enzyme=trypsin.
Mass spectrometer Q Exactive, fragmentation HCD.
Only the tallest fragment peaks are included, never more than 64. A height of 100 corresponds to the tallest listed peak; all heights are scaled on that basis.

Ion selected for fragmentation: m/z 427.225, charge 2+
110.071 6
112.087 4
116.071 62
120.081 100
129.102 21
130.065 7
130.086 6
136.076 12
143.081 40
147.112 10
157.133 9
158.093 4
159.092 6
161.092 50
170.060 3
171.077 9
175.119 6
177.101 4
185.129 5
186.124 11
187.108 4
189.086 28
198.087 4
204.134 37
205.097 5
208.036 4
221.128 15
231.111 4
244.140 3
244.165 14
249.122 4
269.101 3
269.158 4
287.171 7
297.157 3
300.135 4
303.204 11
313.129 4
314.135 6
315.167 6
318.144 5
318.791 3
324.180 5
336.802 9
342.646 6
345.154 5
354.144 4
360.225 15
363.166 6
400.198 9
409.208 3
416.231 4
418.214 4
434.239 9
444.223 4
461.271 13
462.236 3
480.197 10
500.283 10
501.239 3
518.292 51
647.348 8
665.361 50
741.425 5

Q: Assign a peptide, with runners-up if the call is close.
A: STFGTGVGK
Estimated probability: 0.99

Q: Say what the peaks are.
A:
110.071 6 none
112.087 4 none
116.071 62 none
120.081 100 imm(F)
129.102 21 y1-H2O
130.065 7 none
130.086 6 y1-NH3
136.076 12 none
143.081 40 none
147.112 10 y1
157.133 9 none
158.093 4 none
159.092 6 none
161.092 50 a2
170.060 3 none
171.077 9 b2-H2O
175.119 6 none
177.101 4 int(FG-CO)
185.129 5 none
186.124 11 y2-H2O
187.108 4 y2-NH3
189.086 28 b2
198.087 4 none
204.134 37 y2
205.097 5 int(FG)
208.036 4 none
221.128 15 int(TF-CO)
231.111 4 int(TF-H2O)
244.140 3 none
244.165 14 none
249.122 4 int(TF)
269.101 3 none
269.158 4 none
287.171 7 none
297.157 3 none
300.135 4 none
303.204 11 y3
313.129 4 none
314.135 6 none
315.167 6 int(GTGV)
318.144 5 b3-H2O
318.791 3 none
324.180 5 y7-H2O 2+
336.802 9 none
342.646 6 none
345.154 5 none
354.144 4 none
360.225 15 y4
363.166 6 int(FGTG)
400.198 9 none
409.208 3 none
416.231 4 none
418.214 4 precursor-H2O 2+
434.239 9 none
444.223 4 none
461.271 13 y5
462.236 3 none
480.197 10 none
500.283 10 y6-H2O
501.239 3 none
518.292 51 y6
647.348 8 y7-H2O
665.361 50 y7
741.425 5 none

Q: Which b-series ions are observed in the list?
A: b2.

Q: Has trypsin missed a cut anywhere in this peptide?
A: It has none.

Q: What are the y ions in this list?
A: y1, y2, y3, y4, y5, y6 and y7.

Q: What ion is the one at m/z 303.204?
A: m/z 303.204 represents y3, namely the last 3 residues (VGK), charge 1+.